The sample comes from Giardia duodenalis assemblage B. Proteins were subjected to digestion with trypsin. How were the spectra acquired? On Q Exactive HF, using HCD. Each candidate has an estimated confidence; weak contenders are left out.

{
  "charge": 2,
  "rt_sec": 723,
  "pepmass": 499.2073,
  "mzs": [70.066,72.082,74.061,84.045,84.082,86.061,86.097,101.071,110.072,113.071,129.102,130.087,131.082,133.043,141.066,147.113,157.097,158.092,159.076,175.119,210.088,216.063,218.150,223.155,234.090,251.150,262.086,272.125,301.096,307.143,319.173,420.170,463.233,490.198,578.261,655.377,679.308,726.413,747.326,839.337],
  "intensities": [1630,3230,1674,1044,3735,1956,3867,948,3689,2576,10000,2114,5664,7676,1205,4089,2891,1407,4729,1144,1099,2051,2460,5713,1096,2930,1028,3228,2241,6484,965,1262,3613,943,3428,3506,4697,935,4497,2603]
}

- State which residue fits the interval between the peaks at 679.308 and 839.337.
  The step is 160.029; cysteine (C) with carbamidomethylation has residue mass 160.031 and matches it.

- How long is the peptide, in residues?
  Peptide length = 9 residues.

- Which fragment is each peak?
  y1 +K at 147.113; y2 +C(cam) at 307.143; y4 +GV at 463.233; y5 +D at 578.261; y6 +T at 679.308; y7 +C(cam) at 839.337; y7 2+ at 420.170; b2 +GT at 159.076; y1-H2O at 129.102; y1-NH3 at 130.087; b2-H2O at 141.066; b3-H2O at 301.096; a2 at 131.082; p-H2O 2+ at 490.198; internal DGV at 272.125; V immonium at 72.082; T immonium at 74.061; K-NH3 immonium at 84.082; C(cam) immonium at 133.043

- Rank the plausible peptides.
  1. GTC(cam)TDGVC(cam)K | firm

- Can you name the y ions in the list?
  y1, y2, y4, y5, y6 and y7.

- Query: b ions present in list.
  b2.

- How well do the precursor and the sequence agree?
  Taking 499.2075 as the calculated m/z, the error equals -0.4 ppm.